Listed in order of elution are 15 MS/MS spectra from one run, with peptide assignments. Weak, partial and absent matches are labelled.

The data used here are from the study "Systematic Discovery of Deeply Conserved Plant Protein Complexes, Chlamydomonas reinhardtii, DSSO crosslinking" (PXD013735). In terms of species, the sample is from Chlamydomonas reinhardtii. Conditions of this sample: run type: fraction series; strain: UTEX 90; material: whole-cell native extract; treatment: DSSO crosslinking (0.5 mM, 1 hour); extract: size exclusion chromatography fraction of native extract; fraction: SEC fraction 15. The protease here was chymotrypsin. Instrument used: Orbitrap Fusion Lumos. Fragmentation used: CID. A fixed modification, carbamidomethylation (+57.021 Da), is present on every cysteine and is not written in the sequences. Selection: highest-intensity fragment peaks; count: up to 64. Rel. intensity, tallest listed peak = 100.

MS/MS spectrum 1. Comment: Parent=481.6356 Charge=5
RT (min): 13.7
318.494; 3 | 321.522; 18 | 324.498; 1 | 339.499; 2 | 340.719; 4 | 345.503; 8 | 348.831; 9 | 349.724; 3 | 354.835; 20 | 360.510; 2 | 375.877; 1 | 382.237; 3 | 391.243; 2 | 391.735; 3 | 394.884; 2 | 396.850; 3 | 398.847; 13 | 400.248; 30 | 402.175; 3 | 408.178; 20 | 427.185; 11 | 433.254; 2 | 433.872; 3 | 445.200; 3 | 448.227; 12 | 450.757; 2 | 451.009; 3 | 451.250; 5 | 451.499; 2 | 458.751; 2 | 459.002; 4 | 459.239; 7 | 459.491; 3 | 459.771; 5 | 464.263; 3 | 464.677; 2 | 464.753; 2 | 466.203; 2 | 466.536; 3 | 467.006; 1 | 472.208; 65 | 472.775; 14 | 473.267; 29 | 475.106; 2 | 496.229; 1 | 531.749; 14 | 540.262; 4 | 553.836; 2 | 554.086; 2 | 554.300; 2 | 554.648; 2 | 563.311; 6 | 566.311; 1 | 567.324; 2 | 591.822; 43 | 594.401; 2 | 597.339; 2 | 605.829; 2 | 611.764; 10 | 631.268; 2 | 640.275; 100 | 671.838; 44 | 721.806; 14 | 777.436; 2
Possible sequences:
1) HNQKHVCSACGYPAARKRTY, high, 90%
Elemental formula: C101H158N36O29S2 | Precursor error: -0.9 ppm | Share of listed intensity explained: 62%
Marked peaks: {"y4": 567.324, "y7++": 433.254, "y8+++": 321.522, "y9++": 563.311, "y9+++": 375.877, "y10++": 591.822, "y10+++": 394.884, "y11++": 671.838, "y11+++": 448.227, "b8++": 496.229, "b9++": 531.749, "b9+++": 354.835, "b10++": 611.764, "b10+++": 408.178, "b11++": 640.275, "b11+++": 427.185, "b12++": 721.806, "y6-NH3": 777.436, "y8-H2O++": 472.775, "y8-NH3++": 473.267, "b11-H2O++": 631.268}

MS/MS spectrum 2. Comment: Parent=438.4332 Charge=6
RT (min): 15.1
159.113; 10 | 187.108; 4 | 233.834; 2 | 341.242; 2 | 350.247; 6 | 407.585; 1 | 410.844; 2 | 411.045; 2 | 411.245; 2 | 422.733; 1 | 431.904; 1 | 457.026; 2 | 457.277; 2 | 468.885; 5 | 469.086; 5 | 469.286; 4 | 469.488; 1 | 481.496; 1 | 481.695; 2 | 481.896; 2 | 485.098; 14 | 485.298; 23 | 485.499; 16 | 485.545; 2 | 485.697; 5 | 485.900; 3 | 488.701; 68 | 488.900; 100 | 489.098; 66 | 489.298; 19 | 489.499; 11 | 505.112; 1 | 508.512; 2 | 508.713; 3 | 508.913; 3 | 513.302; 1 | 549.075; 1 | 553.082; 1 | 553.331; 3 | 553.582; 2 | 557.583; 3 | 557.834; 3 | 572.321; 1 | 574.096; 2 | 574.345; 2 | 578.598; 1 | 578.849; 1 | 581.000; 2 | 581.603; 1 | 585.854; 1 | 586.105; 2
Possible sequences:
1) SVVIQKEKNQIKVTTTEPKKAKK, low, 60%
2) none of these, low, 40%
Marked peaks: {"y6++": 350.247, "y6+++": 233.834, "b2": 187.108, "y10-NH3++": 557.834, "a2": 159.113}

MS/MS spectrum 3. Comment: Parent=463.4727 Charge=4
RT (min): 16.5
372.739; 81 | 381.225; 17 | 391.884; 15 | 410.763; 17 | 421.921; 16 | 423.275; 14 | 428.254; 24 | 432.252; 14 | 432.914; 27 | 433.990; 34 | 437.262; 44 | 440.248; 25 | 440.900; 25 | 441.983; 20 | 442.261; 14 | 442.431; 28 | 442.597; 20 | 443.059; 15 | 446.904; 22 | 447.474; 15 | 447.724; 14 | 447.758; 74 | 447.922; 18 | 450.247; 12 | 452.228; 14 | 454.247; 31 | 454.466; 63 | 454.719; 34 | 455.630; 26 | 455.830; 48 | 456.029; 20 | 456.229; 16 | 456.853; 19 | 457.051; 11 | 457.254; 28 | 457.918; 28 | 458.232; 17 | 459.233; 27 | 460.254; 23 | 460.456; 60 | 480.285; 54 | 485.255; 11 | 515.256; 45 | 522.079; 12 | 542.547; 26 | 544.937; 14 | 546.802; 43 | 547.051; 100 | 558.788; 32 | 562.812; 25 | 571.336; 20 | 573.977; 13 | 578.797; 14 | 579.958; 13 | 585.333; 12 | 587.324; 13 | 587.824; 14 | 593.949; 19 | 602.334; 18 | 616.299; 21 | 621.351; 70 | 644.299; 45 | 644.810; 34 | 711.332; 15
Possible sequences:
1) AM[Oxidation]RSTGDFSKQSTKQY, high, 90%
Elemental formula: C77H123N23O28S | Precursor error: -0.6 ppm | Share of listed intensity explained: 9%
Marked peaks: {"y8++": 485.255, "y9++": 558.788, "y10++": 616.299, "y11++": 644.810, "y14+++": 544.937, "y15+++": 593.949, "p-CH4SO++++": 447.474, "p-CH4SO++++ isotope": 447.724}

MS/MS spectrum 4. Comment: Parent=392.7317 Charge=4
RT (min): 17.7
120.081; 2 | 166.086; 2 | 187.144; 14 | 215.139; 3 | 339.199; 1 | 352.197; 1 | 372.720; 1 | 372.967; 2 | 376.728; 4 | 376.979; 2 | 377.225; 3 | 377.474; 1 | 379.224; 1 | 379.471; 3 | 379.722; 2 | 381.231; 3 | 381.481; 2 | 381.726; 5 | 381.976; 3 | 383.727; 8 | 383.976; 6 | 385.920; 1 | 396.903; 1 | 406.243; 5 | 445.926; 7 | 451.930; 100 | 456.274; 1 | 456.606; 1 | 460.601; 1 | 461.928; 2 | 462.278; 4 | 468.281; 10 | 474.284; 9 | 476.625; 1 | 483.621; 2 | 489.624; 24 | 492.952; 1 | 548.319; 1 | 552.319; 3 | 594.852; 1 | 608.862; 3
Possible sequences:
1) TIHLSKRLHKTSF, high, 90%
Elemental formula: C71H118N22O18 | Precursor error: -1.1 ppm | Share of listed intensity explained: 68%
Marked peaks: {"y1": 166.086, "y10++": 608.862, "y10+++": 406.243, "y11+++": 451.930, "y11++++": 339.199, "y12+++": 489.624, "b2": 215.139, "b3": 352.197, "b5": 552.319, "b12+++": 468.281, "a2": 187.144, "imm. F": 120.081}

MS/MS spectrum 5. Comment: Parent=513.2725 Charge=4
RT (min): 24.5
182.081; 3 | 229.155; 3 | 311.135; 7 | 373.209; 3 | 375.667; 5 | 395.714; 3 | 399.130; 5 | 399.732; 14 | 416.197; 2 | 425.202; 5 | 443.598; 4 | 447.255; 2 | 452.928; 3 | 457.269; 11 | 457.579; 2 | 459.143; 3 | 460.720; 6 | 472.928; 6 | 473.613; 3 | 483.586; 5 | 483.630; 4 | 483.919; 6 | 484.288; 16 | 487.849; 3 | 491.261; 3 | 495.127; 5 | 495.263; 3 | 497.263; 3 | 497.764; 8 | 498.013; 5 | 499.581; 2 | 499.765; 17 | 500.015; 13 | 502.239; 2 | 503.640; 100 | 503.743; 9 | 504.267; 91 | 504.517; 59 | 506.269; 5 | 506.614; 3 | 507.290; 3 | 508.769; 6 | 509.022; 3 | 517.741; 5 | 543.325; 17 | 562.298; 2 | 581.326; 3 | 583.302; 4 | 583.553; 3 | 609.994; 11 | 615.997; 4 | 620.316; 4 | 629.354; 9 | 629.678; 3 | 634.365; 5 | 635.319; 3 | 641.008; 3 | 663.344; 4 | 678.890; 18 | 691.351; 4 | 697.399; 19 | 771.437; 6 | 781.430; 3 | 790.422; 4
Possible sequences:
1) RTALAERAATSGTTTKTGAW, low, 60%
2) none of these, low, 40%
Marked peaks: {"y5": 562.298, "y6": 663.344, "b7++": 399.732, "b19+++": 615.997, "y4-H2O": 416.197, "b7-NH3": 781.430, "b13-NH3++": 635.319, "p-H2O++++": 508.769, "p-NH3++++": 509.022}

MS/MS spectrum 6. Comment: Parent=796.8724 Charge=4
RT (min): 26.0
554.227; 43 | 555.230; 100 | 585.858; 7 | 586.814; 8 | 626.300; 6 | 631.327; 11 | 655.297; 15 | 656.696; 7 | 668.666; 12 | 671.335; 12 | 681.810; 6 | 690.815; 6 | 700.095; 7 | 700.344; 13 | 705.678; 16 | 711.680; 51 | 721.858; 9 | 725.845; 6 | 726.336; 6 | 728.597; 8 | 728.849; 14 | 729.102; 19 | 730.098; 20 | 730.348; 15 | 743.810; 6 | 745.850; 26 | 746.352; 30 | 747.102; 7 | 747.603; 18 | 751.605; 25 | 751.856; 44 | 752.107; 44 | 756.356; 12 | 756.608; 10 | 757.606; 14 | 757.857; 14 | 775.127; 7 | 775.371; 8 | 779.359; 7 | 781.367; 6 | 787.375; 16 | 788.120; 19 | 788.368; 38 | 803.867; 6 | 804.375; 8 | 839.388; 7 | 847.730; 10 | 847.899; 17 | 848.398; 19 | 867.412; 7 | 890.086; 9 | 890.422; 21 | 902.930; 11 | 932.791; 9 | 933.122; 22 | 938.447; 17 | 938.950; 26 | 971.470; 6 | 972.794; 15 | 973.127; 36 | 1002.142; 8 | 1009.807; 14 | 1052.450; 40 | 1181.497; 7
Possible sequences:
1) SADDKKEYDEKAAKDKERYQKEMESY, high, 90%
Elemental formula: C135H210N36O51S | Precursor error: -1.9 ppm | Share of listed intensity explained: 44%
Marked peaks: {"y10++": 681.810, "y11++": 745.850, "y13++": 867.412, "y14++": 902.930, "y15++": 938.447, "y16+++": 668.666, "y17+++": 711.680, "y19+++": 804.375, "y21+++": 890.086, "y22+++": 932.791, "y23++++": 728.597, "b9": 1052.450, "b10": 1181.497, "b11++": 655.297, "b12++": 690.815, "b13++": 726.336, "b15++": 847.899, "b24+++": 972.794, "b7-H2O": 756.356, "b15-NH3++": 839.388, "y23++++ isotope": 728.849, "y23++++ 2nd isotope": 729.102, "y11++ isotope": 746.352, "b15++ isotope": 848.398, "y21+++ isotope": 890.422, "y22+++ isotope": 933.122, "y15++ isotope": 938.950, "b24+++ isotope": 973.127}

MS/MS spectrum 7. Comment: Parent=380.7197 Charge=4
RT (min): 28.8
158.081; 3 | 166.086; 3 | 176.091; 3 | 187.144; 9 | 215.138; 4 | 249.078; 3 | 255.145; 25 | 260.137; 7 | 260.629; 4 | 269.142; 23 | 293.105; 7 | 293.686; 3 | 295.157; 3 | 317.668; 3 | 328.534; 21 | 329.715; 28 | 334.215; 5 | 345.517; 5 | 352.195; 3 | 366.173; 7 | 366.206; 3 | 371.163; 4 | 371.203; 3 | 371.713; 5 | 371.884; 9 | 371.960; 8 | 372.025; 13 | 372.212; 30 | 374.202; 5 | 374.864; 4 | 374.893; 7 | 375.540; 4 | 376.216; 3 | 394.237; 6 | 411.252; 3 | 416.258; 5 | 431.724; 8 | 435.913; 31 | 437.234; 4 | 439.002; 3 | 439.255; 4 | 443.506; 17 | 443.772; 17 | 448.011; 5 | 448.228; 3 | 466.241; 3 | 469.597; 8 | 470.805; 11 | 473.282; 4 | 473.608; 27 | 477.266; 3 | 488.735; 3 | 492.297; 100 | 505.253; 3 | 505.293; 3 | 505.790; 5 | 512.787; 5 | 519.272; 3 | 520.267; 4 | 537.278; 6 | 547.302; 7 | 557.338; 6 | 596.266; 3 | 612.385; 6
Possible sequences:
1) TIHNAPVELREKL, very high, 99%
Elemental formula: C67H114N20O20 | Precursor error: -1.4 ppm | Share of listed intensity explained: 58%
Marked peaks: {"y5++": 329.715, "y6++": 394.237, "y7++": 443.772, "y8++": 492.297, "y8+++": 328.534, "y11+++": 435.913, "y12+++": 473.608, "b2": 215.138, "b3": 352.195, "b4": 466.241, "b5": 537.278, "b5++": 269.142, "b6++": 317.668, "b8++": 431.724, "y3-NH3": 372.212, "b4-H2O": 448.228, "b5-H2O++": 260.137, "b5-NH3++": 260.629, "a2": 187.144, "p-H2O++++": 376.216, "int PVEL": 439.255}

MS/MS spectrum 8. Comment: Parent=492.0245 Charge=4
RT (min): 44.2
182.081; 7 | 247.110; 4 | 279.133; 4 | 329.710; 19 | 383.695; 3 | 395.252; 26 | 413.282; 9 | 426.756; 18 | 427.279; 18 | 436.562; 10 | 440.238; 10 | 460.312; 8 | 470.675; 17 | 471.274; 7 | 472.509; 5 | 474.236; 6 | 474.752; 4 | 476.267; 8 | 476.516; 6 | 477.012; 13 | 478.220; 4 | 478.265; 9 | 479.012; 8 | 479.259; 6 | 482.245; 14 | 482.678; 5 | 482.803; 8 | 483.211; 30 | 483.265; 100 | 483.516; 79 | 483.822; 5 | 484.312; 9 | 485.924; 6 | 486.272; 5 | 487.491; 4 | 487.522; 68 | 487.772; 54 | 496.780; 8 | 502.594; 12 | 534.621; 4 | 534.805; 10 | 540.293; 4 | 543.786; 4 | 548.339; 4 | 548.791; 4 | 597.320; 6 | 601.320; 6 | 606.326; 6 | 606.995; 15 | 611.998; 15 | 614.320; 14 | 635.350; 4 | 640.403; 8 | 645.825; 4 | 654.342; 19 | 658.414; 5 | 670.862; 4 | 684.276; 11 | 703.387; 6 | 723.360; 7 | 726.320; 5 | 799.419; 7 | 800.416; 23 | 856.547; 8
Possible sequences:
1) KVTGHENLLSNNPTLSKL, high, 90%
Elemental formula: C85H145N25O28 | Precursor error: -0.1 ppm | Share of listed intensity explained: 33%
Marked peaks: {"y4": 460.312, "y6": 658.414, "y6++": 329.710, "b7++": 383.695, "b8++": 440.238, "b9++": 496.780, "b10++": 540.293, "b11++": 597.320, "b12++": 654.342, "b12+++": 436.562, "b14+++": 502.594, "b17+++": 611.998, "y6-H2O": 640.403, "y9-H2O++": 478.265, "y10-H2O++": 534.805, "b12-NH3++": 645.825, "p-H2O++++": 487.522, "p-NH3++++": 487.772}

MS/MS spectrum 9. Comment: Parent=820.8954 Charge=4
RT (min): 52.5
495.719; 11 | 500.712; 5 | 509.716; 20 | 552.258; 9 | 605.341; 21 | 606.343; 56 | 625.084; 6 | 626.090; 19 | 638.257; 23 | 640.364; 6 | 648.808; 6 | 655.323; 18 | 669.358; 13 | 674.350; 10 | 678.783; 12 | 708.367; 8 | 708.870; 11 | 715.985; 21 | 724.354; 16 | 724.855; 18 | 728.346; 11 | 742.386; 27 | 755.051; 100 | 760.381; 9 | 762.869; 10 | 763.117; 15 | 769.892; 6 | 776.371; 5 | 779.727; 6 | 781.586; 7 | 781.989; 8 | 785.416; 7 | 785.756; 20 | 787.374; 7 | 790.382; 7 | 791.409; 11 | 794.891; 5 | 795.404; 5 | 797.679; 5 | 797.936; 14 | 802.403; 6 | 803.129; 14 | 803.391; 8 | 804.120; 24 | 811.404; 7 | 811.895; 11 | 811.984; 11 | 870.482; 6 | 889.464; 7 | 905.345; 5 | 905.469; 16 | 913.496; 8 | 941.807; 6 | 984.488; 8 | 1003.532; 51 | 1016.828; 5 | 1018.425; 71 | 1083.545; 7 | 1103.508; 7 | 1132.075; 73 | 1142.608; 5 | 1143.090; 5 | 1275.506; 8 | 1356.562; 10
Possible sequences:
1) SDEGARECIPCPVGTITVSTPKGTSGPSRTY, low, 60%
2) none of these, low, 40%
Marked peaks: {"y15++": 769.892, "y18++": 905.469, "y20++": 1003.532, "y20+++": 669.358, "y21++": 1083.545, "y22++": 1132.075, "y22+++": 755.051, "b8": 905.345, "b9": 1018.425, "b9++": 509.716, "b11": 1275.506, "b11++": 638.257, "b9-H2O++": 500.712}

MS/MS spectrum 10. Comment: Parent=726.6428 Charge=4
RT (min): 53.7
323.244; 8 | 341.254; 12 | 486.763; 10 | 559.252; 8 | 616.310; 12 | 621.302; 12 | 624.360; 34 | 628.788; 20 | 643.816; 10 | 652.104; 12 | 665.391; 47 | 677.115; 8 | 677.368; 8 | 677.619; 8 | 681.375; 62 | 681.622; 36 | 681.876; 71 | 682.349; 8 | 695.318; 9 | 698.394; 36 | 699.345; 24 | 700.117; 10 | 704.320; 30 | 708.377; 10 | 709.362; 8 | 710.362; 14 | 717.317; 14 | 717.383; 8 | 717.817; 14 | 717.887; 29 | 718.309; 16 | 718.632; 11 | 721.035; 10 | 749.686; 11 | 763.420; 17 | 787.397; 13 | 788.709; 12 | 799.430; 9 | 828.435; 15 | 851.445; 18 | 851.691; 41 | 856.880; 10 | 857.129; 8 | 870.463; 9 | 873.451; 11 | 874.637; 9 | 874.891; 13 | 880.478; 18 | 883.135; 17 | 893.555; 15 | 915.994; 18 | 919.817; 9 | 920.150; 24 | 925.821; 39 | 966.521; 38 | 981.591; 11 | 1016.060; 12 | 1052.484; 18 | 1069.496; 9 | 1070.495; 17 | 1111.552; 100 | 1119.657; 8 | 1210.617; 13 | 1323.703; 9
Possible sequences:
1) KQVMEEKVTATNVDIARVAPKYHLY, high, 90%
Elemental formula: C130H211N35O38S | Precursor error: +1.6 ppm | Share of listed intensity explained: 18%
Marked peaks: {"y15++": 880.478, "y16++": 915.994, "y17++": 966.521, "y18++": 1016.060, "y20+++": 763.420, "y23+++": 883.135, "y24+++": 925.821, "b5": 616.310, "b7": 873.451, "b8++": 486.763, "b14++": 787.397, "b23+++": 870.463}

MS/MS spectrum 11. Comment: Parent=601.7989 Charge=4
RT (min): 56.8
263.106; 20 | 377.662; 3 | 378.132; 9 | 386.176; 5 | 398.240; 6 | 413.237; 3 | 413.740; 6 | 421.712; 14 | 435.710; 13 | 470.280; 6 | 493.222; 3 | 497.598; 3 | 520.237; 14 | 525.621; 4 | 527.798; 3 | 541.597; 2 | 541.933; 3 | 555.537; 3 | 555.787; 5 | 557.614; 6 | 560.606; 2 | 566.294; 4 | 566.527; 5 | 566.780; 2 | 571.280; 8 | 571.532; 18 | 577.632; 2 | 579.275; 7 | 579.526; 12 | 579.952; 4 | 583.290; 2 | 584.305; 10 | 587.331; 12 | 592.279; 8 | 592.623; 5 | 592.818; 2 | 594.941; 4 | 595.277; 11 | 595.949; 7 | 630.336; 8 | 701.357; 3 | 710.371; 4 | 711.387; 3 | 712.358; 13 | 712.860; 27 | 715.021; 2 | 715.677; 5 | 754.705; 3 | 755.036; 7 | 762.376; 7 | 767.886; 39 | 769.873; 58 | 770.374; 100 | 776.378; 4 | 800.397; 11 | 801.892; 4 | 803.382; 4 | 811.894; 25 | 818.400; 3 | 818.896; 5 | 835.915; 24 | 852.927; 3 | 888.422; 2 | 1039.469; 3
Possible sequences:
1) AACEKNPVDAVKVNYDPRNPF, high, 90%
Elemental formula: C105H162N30O33S | Precursor error: +1.0 ppm | Share of listed intensity explained: 15%
Marked peaks: {"y5": 630.336, "y12++": 710.371, "y13++": 767.886, "y15+++": 577.632, "y18+++": 701.357, "y19+++": 754.705, "b7++": 386.176, "b8++": 435.710, "b9++": 493.222, "b16+++": 592.279, "b7-NH3++": 377.662, "y19+++ isotope": 755.036}

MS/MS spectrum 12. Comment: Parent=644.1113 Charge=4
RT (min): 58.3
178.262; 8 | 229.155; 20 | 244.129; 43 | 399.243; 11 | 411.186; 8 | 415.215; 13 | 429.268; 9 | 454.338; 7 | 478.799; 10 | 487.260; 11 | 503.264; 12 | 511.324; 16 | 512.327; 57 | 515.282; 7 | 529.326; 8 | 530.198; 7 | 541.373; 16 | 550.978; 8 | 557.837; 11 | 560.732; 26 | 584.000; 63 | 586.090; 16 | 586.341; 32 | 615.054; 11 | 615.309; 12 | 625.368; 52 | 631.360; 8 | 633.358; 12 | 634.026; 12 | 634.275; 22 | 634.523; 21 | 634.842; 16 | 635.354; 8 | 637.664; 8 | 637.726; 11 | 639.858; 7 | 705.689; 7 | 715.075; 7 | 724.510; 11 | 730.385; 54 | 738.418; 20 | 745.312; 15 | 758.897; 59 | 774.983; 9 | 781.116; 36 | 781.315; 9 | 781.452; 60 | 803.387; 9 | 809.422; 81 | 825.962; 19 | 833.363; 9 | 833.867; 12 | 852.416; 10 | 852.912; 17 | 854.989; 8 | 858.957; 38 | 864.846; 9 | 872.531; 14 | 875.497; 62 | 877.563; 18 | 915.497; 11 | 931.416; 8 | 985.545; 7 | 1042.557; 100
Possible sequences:
1) TMKAAKILVTGPGQGRESAIREIF, high, 90%
Elemental formula: C113H193N33O33S | Precursor error: +0.1 ppm | Share of listed intensity explained: 37%
Marked peaks: {"y13++": 730.385, "y13+++": 487.260, "y14++": 758.897, "y15++": 809.422, "y16++": 858.957, "y17++": 915.497, "y21+++": 738.418, "y22+++": 781.116, "y22++++": 586.090, "b5": 503.264, "b6": 631.360, "b8++": 429.268, "b9++": 478.799, "b10++": 529.326, "b11++": 557.837, "p-NH3++++": 639.858, "int KILV": 454.338, "y22++++ isotope": 586.341, "y22+++ isotope": 781.452}

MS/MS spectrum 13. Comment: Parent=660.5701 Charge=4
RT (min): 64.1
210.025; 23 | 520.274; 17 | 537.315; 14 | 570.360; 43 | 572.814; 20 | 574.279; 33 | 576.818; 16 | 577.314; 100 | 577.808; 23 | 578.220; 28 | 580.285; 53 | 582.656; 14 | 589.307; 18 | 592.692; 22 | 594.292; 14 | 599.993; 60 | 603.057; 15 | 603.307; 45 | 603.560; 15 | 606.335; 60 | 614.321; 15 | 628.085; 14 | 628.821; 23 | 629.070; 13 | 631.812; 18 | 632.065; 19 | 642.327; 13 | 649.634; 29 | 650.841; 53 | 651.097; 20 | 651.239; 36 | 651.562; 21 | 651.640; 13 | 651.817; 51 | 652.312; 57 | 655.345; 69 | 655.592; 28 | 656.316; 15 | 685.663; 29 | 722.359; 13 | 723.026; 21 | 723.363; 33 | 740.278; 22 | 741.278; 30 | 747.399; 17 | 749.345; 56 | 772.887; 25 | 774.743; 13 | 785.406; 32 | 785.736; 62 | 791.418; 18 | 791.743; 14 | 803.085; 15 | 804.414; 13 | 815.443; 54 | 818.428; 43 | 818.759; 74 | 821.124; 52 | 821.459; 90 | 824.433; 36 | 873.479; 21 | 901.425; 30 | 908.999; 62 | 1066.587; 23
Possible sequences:
1) DDNKISIDGHTDISFTEDVAKRY, high, 90%
Elemental formula: C113H175N31O42 | Precursor error: +0.1 ppm | Share of listed intensity explained: 13%
Marked peaks: {"y4": 537.315, "y12++": 722.359, "y13++": 772.887, "y15+++": 580.285, "y17+++": 656.316, "y19+++": 723.026, "y21++++": 603.057, "y22++++": 631.812, "b8": 901.425, "y22++++ isotope": 632.065, "y19+++ isotope": 723.363}

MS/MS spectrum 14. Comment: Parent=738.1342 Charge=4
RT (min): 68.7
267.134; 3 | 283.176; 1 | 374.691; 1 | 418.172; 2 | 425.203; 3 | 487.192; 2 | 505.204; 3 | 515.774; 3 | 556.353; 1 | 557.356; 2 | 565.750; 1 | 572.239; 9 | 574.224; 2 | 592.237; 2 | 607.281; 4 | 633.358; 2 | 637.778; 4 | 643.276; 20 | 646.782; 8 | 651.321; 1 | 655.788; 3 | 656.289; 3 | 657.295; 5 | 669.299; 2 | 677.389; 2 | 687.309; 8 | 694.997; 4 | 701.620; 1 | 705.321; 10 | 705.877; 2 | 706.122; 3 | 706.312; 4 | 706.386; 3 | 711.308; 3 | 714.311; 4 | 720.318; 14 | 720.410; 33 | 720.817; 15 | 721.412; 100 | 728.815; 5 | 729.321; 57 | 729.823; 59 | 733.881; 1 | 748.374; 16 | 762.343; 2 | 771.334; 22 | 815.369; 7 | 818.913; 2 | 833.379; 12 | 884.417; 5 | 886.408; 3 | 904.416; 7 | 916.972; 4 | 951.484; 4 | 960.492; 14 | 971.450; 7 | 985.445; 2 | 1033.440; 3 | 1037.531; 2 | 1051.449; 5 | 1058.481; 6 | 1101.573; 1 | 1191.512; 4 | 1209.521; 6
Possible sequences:
1) EQGLRTRFPQFEFPVSPGKPGQRSGF, low, 60%
2) none of these, low, 40%
Marked peaks: {"y6": 651.321, "y7": 748.374, "y7++": 374.691, "y10++": 515.774, "y25++++": 705.877, "b13++": 818.913, "b15++": 916.972, "b16++": 960.492, "b18++": 1037.531, "b19++": 1101.573, "b16-H2O++": 951.484, "p-NH3++++": 733.881, "y25++++ isotope": 706.122}

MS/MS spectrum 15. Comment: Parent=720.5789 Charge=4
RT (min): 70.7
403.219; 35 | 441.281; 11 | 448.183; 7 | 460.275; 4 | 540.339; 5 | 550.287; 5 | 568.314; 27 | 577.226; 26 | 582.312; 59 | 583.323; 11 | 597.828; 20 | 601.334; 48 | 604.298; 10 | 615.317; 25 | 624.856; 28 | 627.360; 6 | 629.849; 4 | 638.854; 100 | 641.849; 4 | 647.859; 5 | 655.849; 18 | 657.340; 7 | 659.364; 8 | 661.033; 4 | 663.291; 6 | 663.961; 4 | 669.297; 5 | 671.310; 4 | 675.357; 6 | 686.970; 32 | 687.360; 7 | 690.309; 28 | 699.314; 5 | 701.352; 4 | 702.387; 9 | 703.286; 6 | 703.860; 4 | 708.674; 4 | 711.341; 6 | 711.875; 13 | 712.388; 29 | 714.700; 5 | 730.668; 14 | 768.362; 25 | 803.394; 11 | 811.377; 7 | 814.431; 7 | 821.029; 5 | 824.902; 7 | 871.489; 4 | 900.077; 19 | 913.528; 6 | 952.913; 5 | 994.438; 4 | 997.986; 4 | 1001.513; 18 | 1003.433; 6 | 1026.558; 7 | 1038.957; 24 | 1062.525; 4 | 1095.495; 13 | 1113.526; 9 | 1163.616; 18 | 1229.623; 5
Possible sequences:
1) GMLVTCDAGREDRAGDEATALIEEHY, high, 90%
Elemental formula: C118H187N35O45S2 | Precursor error: +0.1 ppm | Share of listed intensity explained: 22%
Marked peaks: {"y3": 448.183, "y4": 577.226, "y5": 690.309, "y6": 803.394, "b18++": 952.913, "b19++": 1003.433, "b19+++": 669.297, "b20++": 1038.957, "b21++": 1095.495, "b21+++": 730.668, "b22+++": 768.362, "b23+++": 811.377, "b25+++": 900.077, "b19-H2O++": 994.438}